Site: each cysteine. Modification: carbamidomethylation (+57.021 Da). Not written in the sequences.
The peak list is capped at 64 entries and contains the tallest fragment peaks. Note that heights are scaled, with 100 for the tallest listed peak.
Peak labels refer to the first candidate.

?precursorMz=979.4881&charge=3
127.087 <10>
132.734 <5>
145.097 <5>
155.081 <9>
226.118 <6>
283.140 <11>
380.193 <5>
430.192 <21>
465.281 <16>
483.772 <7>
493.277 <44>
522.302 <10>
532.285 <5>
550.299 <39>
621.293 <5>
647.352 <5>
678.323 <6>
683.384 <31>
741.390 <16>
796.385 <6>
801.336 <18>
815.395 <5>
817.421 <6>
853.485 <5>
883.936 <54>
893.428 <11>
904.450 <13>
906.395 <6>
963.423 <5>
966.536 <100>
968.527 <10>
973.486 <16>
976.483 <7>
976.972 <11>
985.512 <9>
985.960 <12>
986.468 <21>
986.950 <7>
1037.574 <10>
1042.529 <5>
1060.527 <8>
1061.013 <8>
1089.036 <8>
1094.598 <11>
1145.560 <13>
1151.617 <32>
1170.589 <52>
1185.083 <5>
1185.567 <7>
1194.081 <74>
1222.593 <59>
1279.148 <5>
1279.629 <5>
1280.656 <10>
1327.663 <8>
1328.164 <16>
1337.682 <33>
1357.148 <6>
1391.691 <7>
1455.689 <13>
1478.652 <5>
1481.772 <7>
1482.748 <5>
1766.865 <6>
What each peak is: no ion series assigned
Best candidate: unassigned
Measured neutral mass: 2935.442 Da

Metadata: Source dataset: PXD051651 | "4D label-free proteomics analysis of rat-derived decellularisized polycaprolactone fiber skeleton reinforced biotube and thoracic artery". The sample material stems from Rattus norvegicus. Sample details: material: decellularized polycaprolactone fiber reinforced biotube. Protease for the digest: trypsin. Fragmentation by HCD; spectra measured on Orbitrap Fusion.